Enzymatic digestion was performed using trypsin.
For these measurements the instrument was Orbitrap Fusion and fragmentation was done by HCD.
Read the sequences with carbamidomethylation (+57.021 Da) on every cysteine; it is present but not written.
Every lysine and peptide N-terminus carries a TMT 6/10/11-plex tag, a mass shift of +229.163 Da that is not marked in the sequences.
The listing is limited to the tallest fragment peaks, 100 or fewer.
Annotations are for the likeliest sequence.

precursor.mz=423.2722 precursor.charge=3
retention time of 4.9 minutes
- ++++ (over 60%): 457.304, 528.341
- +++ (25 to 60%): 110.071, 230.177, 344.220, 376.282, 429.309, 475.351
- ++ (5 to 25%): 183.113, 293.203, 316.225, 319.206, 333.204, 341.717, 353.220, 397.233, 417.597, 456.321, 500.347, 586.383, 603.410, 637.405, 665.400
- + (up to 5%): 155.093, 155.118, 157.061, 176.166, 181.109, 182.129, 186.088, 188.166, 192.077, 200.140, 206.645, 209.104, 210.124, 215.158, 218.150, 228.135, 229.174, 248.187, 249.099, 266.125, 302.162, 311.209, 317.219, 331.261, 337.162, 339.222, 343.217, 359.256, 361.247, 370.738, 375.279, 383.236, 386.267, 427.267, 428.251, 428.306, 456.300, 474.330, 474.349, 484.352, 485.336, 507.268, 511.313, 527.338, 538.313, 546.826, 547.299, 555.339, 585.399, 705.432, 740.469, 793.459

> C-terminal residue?
Residue: lysine (K).

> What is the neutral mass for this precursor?
Multiplying (m/z − 1.00728) by 3 gives a neutral mass of 1266.795 Da.

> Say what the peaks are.
376.282 y1 +K; 475.351 y2 +V; 603.410 y3 +Q; 740.469 y4 +H; 370.738 y4(2+); 344.220 b1 +N; 457.304 b2 +I; 528.341 b3 +A; 665.400 b4 +H; 333.204 b4(2+); 793.459 b5 +Q; 397.233 b5(2+); 359.256 y1-NH3; 585.399 y3-H2O; 586.383 y3-NH3; 511.313 b3-NH3; 316.225 a1; 429.309 a2; 500.347 a3; 637.405 a4; 417.597 precursor-NH3(3+); 181.109 internal AH-CO; 200.140 internal QV-CO; 209.104 internal AH; 228.135 internal QV; 110.071 imm H

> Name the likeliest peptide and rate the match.
1) NIAHQVK (0.99)